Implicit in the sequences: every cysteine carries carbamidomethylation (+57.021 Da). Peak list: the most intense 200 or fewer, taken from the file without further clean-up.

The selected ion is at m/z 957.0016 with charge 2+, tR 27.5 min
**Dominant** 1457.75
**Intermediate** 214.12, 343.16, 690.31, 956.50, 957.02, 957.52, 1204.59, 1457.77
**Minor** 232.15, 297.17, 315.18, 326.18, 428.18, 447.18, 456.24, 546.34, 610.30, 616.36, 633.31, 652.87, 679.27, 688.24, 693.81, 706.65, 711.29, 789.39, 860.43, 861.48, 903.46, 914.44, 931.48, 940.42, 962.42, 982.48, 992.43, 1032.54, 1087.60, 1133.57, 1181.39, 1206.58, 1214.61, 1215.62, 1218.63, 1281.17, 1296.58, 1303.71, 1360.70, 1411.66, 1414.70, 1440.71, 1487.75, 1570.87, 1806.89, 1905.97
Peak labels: 214.12 (b2); 232.15 (y2); 315.18 (a3); 343.16 (b3); 456.24 (b4); 610.30 (b6); 633.31 (y7); 789.39 (y9); 860.43 (y10); 914.44 (y11-17); 931.48 (y11); 982.48 (b10); 1032.54 (y12); 1133.57 (y13); 1204.59 (y14); 1206.58 (b13-17); 1303.71 (y15); 1360.70 (y16); 1440.71 (y17-17); 1457.77 (y17); 1570.87 (y18)
Peptide call: NVEIPGVATTAAVGSGTGVGR 0.99
Mods: none; Molecular formula: C80H137N25O29; Monoisotopic mass: 1912.0014 Da; Error: -6.7 ppm; Matched intensity: 36%; Bonds covered: 13 of 20; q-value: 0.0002; Residues the ladder does not order: N1-V2, V13-G14, S15-V19, G20-R21

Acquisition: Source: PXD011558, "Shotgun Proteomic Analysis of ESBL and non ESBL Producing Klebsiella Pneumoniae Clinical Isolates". The sample was prepared from Klebsiella pneumoniae subsp. pneumoniae KP5-1. Protein cleavage by trypsin. Instrument = TripleTOF 5600.